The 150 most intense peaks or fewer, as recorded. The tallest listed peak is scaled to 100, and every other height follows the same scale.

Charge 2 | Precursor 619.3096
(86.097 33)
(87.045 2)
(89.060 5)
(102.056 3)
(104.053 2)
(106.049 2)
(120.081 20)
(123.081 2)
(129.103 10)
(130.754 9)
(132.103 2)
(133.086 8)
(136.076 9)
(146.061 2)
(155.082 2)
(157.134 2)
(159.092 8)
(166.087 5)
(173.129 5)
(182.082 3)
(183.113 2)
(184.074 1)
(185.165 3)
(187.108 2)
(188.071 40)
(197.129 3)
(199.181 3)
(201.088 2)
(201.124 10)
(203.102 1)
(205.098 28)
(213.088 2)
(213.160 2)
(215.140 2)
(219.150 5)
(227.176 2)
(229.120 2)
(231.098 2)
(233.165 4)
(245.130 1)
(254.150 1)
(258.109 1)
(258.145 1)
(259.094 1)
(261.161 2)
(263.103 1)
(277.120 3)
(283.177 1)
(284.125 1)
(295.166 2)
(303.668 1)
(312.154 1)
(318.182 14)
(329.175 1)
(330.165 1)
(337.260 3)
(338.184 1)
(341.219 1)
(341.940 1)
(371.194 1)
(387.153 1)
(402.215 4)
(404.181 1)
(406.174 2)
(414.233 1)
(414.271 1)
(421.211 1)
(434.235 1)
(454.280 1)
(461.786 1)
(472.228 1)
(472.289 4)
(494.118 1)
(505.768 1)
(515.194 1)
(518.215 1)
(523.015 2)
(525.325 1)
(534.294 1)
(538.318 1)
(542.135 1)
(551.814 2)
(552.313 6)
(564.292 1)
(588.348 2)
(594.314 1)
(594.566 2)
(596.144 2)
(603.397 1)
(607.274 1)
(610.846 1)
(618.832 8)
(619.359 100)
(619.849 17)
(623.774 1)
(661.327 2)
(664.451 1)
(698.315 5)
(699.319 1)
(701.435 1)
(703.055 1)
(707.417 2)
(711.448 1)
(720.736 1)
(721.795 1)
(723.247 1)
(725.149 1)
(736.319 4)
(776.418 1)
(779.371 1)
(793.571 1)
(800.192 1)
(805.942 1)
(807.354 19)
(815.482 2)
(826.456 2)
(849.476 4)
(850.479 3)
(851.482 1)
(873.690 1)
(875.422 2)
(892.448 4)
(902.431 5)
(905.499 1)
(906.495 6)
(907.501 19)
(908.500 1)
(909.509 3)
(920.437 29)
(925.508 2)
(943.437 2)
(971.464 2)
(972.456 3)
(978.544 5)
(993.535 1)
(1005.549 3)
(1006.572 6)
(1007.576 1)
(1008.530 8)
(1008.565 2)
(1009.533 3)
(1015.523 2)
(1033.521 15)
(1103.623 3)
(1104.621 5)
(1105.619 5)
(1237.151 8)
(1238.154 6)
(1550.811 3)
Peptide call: KEYEGEAILW (0.99)
Mods: none
Monoisotopic mass: 1236.6027 Da
Precursor mass error: +1.6 ppm
Intensity explained: 26%
Bond coverage: 7 of 9
Protein match: Protein phosphatase 1 regulatory inhibitor subunit 16B (PPP1R16B, Q96T49)
Position in protein: 360-369
Species: Homo sapiens
Neutral mass: 1236.605 Da
Peak labels: 86.097: imm L/I | 102.056: imm E | 136.076: imm Y | 159.092: imm W | 205.098: y1 | 258.109: int GEA | 258.145: b2 | 318.182: y2 | 371.194: int GEAI | 387.153: int EGEA | 404.181: b7(2+) | 421.211: b3 | 607.274: b5 | 736.319: b6 | 807.354: b7 | 892.448: a8 | 902.431: b8-18 | 920.437: b8 | 1033.521: b9

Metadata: Sample: Homo sapiens. The study sought tumor-specific antigens for an anti-leukemia vaccine by deep profiling of MHC class I-presented peptides from primary acute myeloid leukemia samples of 19 patients. Immunopeptidomes were searched against personalized canonical proteomes derived from each patient's RNA sequencing. One patient sample was expanded as a xenograft tumor in immunodeficient mice. Recorded for this sample: material: xenograft tumor from NSG mouse; clinical group: acute myeloid leukemia; extract: MHC class I peptides. The peptides were not produced by a protease digestion step. The instrument used was Q Exactive HF.